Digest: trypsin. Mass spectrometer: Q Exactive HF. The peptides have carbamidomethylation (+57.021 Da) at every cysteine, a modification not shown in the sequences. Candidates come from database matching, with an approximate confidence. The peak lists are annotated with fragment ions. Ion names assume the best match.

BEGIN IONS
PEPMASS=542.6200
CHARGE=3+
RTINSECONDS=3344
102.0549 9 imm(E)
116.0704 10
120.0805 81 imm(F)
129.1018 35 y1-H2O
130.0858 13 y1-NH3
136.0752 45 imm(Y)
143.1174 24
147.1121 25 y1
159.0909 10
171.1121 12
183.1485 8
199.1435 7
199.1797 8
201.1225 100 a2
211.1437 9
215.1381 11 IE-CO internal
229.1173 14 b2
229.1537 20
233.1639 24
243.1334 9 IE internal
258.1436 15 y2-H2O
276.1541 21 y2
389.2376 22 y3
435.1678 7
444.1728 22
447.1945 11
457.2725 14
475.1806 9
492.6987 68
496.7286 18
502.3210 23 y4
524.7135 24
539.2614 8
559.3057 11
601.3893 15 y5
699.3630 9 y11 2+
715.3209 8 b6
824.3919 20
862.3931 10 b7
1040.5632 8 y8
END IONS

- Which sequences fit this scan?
  1. DINDKEFYVIIEK, 99%